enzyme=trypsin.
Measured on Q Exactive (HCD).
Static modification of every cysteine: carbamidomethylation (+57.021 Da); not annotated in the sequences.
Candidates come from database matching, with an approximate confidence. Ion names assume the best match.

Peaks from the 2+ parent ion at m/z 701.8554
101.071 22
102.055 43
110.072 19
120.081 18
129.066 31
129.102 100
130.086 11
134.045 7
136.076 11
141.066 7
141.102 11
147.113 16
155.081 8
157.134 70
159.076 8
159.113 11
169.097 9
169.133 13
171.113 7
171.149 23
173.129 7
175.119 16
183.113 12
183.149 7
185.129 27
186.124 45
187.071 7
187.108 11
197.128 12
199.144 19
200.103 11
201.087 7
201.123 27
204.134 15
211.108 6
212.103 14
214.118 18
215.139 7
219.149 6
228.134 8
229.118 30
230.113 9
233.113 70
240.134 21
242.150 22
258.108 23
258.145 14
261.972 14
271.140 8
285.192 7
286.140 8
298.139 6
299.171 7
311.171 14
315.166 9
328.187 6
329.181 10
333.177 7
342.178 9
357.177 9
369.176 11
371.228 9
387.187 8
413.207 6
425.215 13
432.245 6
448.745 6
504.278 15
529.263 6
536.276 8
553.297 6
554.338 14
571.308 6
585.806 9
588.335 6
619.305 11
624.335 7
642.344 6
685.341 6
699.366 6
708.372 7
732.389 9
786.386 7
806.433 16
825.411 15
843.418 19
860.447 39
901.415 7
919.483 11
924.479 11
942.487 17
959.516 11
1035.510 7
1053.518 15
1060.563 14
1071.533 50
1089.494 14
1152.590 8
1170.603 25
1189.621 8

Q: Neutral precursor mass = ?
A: Computed: 1401.696 Da. Method: (m/z − 1.00728) × 2.

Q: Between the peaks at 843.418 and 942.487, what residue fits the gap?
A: The residue mass of valine (V) is 99.068, which matches the gap of 99.069.

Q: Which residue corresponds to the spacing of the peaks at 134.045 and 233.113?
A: The gap amounts to 99.068; the matching residue is valine (V) at residue mass 99.068.

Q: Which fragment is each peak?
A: 102.055 is a1, 134.045 is y1, 200.103 is int(AAG), 233.113 is y2, 240.134 is b2-H2O, 258.145 is b2, 328.187 is int(VEV), 371.228 is b3, 413.207 is b9-H2O 2+, 536.276 is b11 2+, 553.297 is b5-H2O, 571.308 is b5, 585.806 is b12 2+, 624.335 is b6-H2O, 642.344 is b6, 699.366 is b7, 825.411 is b9-H2O, 843.418 is b9, 924.479 is b10-H2O, 942.487 is b10, 1053.518 is b11-H2O, 1071.533 is b11, 1152.590 is b12-H2O, 1170.603 is b12

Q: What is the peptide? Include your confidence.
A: EKIEAAGGSVEVVD, probability 0.99
Probably co-isolated: NVQTVGAIDVTER [z=2] - 175.119 is y1, 214.118 is b2, 342.178 is b3, 504.278 is y4, 619.305 is y5, 732.389 is y6, 860.447 is y8, 959.516 is y9, 1060.563 is y10